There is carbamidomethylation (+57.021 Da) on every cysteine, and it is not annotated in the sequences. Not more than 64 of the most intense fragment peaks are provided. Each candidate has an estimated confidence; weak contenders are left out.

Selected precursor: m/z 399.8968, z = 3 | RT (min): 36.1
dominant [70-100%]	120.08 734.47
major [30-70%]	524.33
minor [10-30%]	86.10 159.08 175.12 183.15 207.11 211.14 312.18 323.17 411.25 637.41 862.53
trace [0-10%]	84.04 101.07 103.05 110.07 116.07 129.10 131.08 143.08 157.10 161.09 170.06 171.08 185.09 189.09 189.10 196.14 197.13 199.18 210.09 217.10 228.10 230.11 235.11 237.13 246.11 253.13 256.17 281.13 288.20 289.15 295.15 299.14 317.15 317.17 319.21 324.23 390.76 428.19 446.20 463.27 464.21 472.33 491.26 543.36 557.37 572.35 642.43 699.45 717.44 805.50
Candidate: FSTGAPLLVHR, confident, 99%
PTMs: none
Chemical formula: C55H88N16O14
Calculated mass: 1196.6666 Da
Intensity explained: 82%
Bond coverage: 9 of 10
Protein's organism: Sordaria macrospora
Observed mass: 1196.669 Da
Cleavage: one end was not made by the enzyme
Stretches of unproven order: F1-S2
Matched peaks:
y6: 734.47
imm F: 120.08
y4: 524.33
y3: 411.25
a2: 207.11
imm L/I: 86.10
y1: 175.12
y5: 637.41
y2: 312.18
internal PL-CO: 183.15
internal TG: 159.08
y8: 862.53
internal PL: 211.14
internal STG-H2O: 228.10
b2: 235.11
internal STG: 246.11
internal STGA: 317.15
internal PLL: 324.23
internal TGA: 230.11
b5: 464.21
b2-H2O: 217.10
y2-NH3: 295.15
internal ST: 189.09
internal ST-CO: 161.09
internal ST-H2O: 171.08
b5-H2O: 446.20
imm H: 110.07
y7: 805.50
y6-NH3: 717.44
internal VH: 237.13
internal TG-CO: 131.08
y5²⁺: 319.21

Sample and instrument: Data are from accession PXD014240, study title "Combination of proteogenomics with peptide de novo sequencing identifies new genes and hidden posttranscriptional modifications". The sample was sourced from Sordaria macrospora. Recorded for this sample: strain: R19027 (wild type); genotype: wild type; genome: PRJNA391581; material: mycelium; time: 7 days; medium: BMM liquid medium; method: trypsin digestion, pH 8. The enzyme used for digestion was trypsin.